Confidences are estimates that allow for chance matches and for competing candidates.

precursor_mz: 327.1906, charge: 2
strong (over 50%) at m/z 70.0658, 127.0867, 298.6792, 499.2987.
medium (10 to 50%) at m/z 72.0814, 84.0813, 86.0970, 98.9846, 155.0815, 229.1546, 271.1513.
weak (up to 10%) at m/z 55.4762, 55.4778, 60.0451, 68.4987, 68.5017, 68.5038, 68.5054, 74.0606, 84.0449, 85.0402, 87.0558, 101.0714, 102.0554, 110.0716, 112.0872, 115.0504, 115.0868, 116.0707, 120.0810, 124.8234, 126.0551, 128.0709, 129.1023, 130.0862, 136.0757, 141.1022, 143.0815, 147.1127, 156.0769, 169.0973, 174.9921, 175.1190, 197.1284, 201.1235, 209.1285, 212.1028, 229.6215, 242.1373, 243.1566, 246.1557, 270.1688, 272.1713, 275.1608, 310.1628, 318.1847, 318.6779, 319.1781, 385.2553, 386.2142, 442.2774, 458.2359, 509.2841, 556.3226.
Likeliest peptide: GPGGRPL
Estimated confidence: 75%
Close rivals: GPGGPLR 15%
More than one sequence is compatible with the scan.
Neutral mass: 652.367 Da
Peak annotations, assuming the first:
  229.1546 y2 +PL
  385.2553 y3 +R
  442.2774 y4 +G
  499.2987 y5 +G
  298.6792 y6++ +P
  155.0815 b2 +GP
  212.1028 b3 +G
  127.0867 a2
  318.1847 parent-H2O++
  318.6779 parent-NH3++
  87.0558 int. GG-CO
  115.0504 int. GG
  271.1513 int. GGR
  70.0658 P immonium
  86.0970 L/I immonium
  112.0872 R-NH3 immonium

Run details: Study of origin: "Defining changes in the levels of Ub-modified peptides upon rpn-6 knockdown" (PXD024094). The sample analysed here came from Caenorhabditis elegans. Conditions of this sample: material: whole worms; genotype: wild type; time: day 5 of adulthood; extract: diGly (K-ε-GG) peptide enrichment; treatment: vector RNAi (control). Protease: trypsin. Precursors were fragmented using HCD; instrument: Q Exactive HF.